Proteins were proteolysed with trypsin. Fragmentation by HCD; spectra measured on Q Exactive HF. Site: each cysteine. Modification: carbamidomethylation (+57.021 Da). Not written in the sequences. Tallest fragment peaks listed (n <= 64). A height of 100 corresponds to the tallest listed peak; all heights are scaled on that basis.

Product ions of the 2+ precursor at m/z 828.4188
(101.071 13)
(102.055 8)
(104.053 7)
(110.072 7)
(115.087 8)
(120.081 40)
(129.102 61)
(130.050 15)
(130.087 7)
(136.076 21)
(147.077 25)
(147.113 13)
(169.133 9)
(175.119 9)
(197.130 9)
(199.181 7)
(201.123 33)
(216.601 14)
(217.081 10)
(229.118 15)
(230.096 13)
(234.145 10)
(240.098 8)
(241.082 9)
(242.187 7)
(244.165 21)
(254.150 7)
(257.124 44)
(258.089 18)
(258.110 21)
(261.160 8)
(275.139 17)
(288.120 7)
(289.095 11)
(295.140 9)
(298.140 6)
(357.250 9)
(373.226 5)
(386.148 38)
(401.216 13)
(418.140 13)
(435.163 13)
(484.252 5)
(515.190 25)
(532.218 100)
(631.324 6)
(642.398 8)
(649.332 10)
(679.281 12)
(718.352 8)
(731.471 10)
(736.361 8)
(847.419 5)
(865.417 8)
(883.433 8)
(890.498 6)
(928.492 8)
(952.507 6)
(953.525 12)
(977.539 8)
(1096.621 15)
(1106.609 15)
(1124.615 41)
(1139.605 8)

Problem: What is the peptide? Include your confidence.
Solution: KLPVGFTFSFPCQQ (99%)

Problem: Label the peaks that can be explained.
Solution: Q immonium at 101.071, F immonium at 120.081, y1-NH3 at 130.050, y1 at 147.077, b2 at 242.187, internal PVG at 254.150, y2-H2O at 257.124, y2-NH3 at 258.110, y2 at 275.139, internal PCQ at 386.148, internal PVGF at 401.216, y3-NH3 at 418.140, y3 at 435.163, y4-NH3 at 515.190, y4 at 532.218, b6 at 642.398, internal PVGFTF at 649.332, y5 at 679.281, b8 at 890.498, b9 at 977.539, a10 at 1096.621, b10-H2O at 1106.609, b10 at 1124.615

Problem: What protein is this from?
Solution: Hexokinase-1 (HK1, P19367), residues 147 to 160.